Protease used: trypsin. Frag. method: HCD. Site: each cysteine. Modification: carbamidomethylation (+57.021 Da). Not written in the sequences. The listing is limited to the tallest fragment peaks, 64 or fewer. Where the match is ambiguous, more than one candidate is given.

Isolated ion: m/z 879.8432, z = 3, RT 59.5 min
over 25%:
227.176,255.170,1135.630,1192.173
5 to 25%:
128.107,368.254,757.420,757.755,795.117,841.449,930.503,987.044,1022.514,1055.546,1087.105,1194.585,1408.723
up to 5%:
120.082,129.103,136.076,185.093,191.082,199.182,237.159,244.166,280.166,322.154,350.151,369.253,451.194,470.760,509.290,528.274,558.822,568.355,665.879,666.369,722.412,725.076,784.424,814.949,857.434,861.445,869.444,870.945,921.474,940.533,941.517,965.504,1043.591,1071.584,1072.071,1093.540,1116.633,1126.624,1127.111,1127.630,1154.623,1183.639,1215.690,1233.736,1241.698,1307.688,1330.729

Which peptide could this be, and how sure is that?
1) (+42.01)-LVLPSLISSRIYVVDVGSEPRAPK [fairly high, 90%]

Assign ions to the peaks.
128.107 = a1, 129.103 = y1-H2O, 136.076 = imm Y, 185.093 = internal PS, 227.176 = a2, 237.159 = b2-H2O, 244.166 = y2, 255.170 = b2, 368.254 = b3, 470.760 = y9++, 528.274 = y10++, 568.355 = y5, 757.420 = y21+++, 757.755 = y21+++ M+1, 784.424 = y7, 795.117 = y22+++, 841.449 = y8, 930.503 = y17++, 940.533 = y9, 987.044 = y18++, 1043.591 = y19++, 1055.546 = y10, 1087.105 = y20++, 1126.624 = y21-H2O++, 1127.111 = y21-NH3++, 1135.630 = y21++, 1154.623 = y11, 1192.173 = y22++, 1241.698 = y23++